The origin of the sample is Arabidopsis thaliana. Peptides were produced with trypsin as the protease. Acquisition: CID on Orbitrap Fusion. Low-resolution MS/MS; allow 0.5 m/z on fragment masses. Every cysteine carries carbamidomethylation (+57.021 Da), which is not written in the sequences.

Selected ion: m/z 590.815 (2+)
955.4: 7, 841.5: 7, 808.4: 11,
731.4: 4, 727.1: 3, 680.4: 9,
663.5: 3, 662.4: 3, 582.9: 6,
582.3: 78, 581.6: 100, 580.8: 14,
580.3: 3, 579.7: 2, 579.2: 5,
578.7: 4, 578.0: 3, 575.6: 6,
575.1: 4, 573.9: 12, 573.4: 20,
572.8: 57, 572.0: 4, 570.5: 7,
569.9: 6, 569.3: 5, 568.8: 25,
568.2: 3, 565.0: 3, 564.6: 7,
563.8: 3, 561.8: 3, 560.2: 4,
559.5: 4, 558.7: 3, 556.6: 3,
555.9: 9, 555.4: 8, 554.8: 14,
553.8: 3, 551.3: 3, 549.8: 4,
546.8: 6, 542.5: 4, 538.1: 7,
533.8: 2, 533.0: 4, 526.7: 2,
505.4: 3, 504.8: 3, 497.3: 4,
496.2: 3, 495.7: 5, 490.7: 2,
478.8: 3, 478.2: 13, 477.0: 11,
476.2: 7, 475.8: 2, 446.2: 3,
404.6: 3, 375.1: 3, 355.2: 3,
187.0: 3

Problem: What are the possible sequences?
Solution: ATSIQSFAVEK [0.99]

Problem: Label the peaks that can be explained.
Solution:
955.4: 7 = n/a, 841.5: 7 = n/a, 808.4: 11 = y7,
731.4: 4 = n/a, 727.1: 3 = n/a, 680.4: 9 = y6,
663.5: 3 = n/a, 662.4: 3 = y6-18, 582.9: 6 = n/a,
582.3: 78 = n/a, 581.6: 100 = prec-18(2+), 580.8: 14 = n/a,
580.3: 3 = n/a, 579.7: 2 = n/a, 579.2: 5 = n/a,
578.7: 4 = n/a, 578.0: 3 = n/a, 575.6: 6 = n/a,
575.1: 4 = n/a, 573.9: 12 = n/a, 573.4: 20 = n/a,
572.8: 57 = n/a, 572.0: 4 = n/a, 570.5: 7 = n/a,
569.9: 6 = n/a, 569.3: 5 = n/a, 568.8: 25 = n/a,
568.2: 3 = n/a, 565.0: 3 = n/a, 564.6: 7 = n/a,
563.8: 3 = n/a, 561.8: 3 = n/a, 560.2: 4 = n/a,
559.5: 4 = n/a, 558.7: 3 = n/a, 556.6: 3 = n/a,
555.9: 9 = n/a, 555.4: 8 = n/a, 554.8: 14 = n/a,
553.8: 3 = n/a, 551.3: 3 = n/a, 549.8: 4 = n/a,
546.8: 6 = n/a, 542.5: 4 = n/a, 538.1: 7 = n/a,
533.8: 2 = n/a, 533.0: 4 = n/a, 526.7: 2 = n/a,
505.4: 3 = n/a, 504.8: 3 = n/a, 497.3: 4 = n/a,
496.2: 3 = n/a, 495.7: 5 = n/a, 490.7: 2 = n/a,
478.8: 3 = n/a, 478.2: 13 = n/a, 477.0: 11 = n/a,
476.2: 7 = n/a, 475.8: 2 = n/a, 446.2: 3 = y4,
404.6: 3 = n/a, 375.1: 3 = y3, 355.2: 3 = b4-18,
187.0: 3 = n/a

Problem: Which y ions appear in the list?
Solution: y3, y4, y6 and y7.